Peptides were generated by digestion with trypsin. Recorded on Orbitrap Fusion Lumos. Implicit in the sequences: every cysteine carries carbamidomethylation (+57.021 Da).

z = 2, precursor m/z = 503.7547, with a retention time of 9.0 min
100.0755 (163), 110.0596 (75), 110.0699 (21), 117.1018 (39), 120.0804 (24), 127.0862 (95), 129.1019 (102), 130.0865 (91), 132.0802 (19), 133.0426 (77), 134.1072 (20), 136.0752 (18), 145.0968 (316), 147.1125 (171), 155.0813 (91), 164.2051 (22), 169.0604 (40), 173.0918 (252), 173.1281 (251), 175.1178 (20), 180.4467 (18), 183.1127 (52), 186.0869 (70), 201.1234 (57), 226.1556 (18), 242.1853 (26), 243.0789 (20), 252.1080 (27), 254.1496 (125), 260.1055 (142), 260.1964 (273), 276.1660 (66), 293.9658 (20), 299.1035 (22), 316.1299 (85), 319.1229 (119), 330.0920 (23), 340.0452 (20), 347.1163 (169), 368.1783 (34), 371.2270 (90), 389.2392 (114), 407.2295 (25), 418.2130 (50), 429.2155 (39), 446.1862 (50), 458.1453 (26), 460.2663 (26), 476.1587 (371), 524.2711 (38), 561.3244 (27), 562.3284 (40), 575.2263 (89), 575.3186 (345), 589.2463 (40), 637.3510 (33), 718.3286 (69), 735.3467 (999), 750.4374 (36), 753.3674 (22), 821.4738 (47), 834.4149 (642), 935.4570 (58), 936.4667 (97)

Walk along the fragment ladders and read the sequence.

The precursor at m/z 503.7547 with charge 2+ has a neutral mass of 1005.495 Da.

y series from the C-terminal end, starting value H2O + H+ (19.018):
y1 147.1125: +128.0947 = K
y2 260.1964: +113.0839 = L/I
y3 389.2392: +129.0428 = E
y4 575.3186: +186.0794 = W
y5 735.3467: +160.0281 = C(+57.02)
y6 834.4149: +99.0682 = V
y7 935.4570: +101.0421 = T
Remaining mass between the last y ion and MH+: 71.05 = A

So the match is ATVCWELK, and its mass works out to 1005.495 Da. The steps do not tell L from I, so the letters chosen there are not shown by the ladders.

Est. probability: 99%
Marked peaks: 129.1019 [y1-H2O] | 130.0865 [y1-NH3] | 133.0426 [imm. C(cam)] | 145.0968 [a2] | 147.1125 [y1] | 155.0813 [b2-H2O] | 173.0918 [b2] | 173.1281 [int. TV-CO] | 183.1127 [int. TV-H2O] | 201.1234 [int. TV] | 242.1853 [y2-H2O] | 254.1496 [b3-H2O] | 260.1055 [int. VC] | 260.1964 [y2] | 316.1299 [int. WE] | 319.1229 [int. CW-CO] | 347.1163 [int. CW] | 368.1783 [y5++] | 371.2270 [y3-H2O] | 389.2392 [y3] | 429.2155 [int. WEL] | 446.1862 [int. VCW] | 458.1453 [int. CWE-H2O] | 476.1587 [int. CWE] | 575.2263 [int. VCWE] | 575.3186 [y4] | 589.2463 [int. CWEL] | 718.3286 [y5-NH3] | 735.3467 [y5] | 834.4149 [y6] | 935.4570 [y7]